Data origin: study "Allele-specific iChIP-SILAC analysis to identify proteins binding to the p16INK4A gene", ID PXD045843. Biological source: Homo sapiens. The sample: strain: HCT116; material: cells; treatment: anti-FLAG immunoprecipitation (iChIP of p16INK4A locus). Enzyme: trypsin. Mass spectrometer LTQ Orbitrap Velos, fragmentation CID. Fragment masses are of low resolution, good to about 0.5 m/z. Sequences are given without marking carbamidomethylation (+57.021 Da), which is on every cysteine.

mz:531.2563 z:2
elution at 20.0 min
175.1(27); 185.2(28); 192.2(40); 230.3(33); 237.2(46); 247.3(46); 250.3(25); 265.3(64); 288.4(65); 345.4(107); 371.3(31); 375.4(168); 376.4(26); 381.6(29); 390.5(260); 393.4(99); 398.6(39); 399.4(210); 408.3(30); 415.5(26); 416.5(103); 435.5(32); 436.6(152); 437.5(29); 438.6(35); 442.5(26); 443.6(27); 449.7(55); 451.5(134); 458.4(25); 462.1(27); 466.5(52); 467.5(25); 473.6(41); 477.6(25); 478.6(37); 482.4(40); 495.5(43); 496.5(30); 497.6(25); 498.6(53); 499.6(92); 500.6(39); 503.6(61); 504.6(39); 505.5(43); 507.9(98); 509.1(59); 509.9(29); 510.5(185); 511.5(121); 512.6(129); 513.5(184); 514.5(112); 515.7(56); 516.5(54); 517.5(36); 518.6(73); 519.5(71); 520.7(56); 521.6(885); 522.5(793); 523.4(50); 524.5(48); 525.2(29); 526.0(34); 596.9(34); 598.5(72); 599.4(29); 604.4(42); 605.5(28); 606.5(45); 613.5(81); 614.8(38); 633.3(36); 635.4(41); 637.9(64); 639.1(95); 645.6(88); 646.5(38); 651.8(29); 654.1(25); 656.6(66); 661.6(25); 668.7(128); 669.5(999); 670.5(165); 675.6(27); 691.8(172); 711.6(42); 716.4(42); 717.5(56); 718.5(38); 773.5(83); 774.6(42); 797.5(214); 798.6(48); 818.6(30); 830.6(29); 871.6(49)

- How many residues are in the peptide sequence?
  8 amino acid residues.

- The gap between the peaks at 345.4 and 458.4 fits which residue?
  A gap of 113.0 fits leucine or isoleucine (L/I), residue mass 113.1.

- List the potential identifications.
  * YTQPNICR[Label:13C(6)15N(4)] (0.95)

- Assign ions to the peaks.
  185.2 (y1) | 237.2 (a2) | 247.3 (b2-H2O) | 265.3 (b2) | 345.4 (y2) | 375.4 (b3-H2O) | 393.4 (b3) | 399.4 (y6²⁺) | 458.4 (y3) | 604.4 (b5) | 669.5 (y5) | 670.5 (y5 M+1) | 717.5 (b6) | 797.5 (y6) | 798.6 (y6 M+1)

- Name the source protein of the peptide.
  DNA replication licensing factor MCM6 (MCM6, Q14566), residues 174 to 181.

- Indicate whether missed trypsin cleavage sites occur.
  No missed cleavages.

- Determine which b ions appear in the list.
  b2, b3, b5 and b6.